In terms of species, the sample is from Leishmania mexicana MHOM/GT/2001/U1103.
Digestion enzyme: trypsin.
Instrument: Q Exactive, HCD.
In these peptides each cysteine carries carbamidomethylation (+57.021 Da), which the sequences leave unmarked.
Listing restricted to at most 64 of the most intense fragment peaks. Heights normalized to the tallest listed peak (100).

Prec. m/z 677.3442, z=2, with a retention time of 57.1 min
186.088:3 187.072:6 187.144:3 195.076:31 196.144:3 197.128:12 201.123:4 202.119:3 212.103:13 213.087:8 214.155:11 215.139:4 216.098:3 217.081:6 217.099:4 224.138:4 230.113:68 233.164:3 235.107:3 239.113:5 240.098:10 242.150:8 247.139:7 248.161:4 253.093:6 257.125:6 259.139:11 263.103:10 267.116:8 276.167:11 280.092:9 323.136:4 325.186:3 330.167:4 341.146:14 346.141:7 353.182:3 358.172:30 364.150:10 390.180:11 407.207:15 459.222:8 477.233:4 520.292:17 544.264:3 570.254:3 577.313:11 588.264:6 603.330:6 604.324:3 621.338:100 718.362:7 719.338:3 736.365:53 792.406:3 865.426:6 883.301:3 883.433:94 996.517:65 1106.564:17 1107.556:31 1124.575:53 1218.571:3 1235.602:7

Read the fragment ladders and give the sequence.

The precursor m/z of 677.3442 at charge 2+ translates to a neutral mass of 1352.674 Da.

y ladder, read from the C-terminal end, beginning with water plus a proton (19.018):
y2 276.167: +257.149 = a gap (could be E + K, or R + T, in either order)
y3 407.207: +131.040 = M
y4 520.292: +113.085 = L/I
y5 621.338: +101.046 = T
y6 736.365: +115.027 = D
y7 883.433: +147.068 = F
y8 996.517: +113.084 = L/I
y9 1124.575: +128.058 = Q
Taking the last y ion from MH+ leaves 229.11 = a gap (could be Q + T, in either order)

Series: b; read from: N-terminus; start: a proton (1.007):
b2 230.113: +229.106 = a gap (could be Q + T, in either order)
b3 358.172: +128.059 = Q

The steps fix <gap 229.106>QLFDTLM<gap 257.149>, where a mass stands for residues that they leave open. I and L are not distinguished.

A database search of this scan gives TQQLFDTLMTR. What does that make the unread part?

TQ weighs 229.106, for the gap of 229.106.
TR weighs 257.149, for the gap of 257.149.
Peptide mass: 1352.676 Da (calculated).

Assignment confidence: confident, 99%
Peaks accounted for:
- 276.167: y2
- 407.207: y3
- 520.292: y4
- 621.338: y5
- 736.365: y6
- 883.433: y7
- 996.517: y8
- 1124.575: y9
- 230.113: b2
- 358.172: b3
- 259.139: y2-NH3
- 390.180: y3-NH3
- 603.330: y5-H2O
- 718.362: y6-H2O
- 719.338: y6-NH3
- 865.426: y7-H2O
- 1106.564: y9-H2O
- 1107.556: y9-NH3
- 1235.602: y10-NH3
- 212.103: b2-H2O
- 213.087: b2-NH3
- 341.146: b3-NH3
- 202.119: a2
- 187.144: int(TL-CO)
- 197.128: int(TL-H2O)
- 214.155: int(QL-CO)
- 215.139: int(TL)
- 217.081: int(DT)
- 235.107: int(FD-CO)
- 242.150: int(QL)
- 257.125: int(QQ)
- 263.103: int(FD)
- 330.167: int(DTL)
- 346.141: int(FDT-H2O)
- 364.150: int(FDT)
- 477.233: int(LFDT)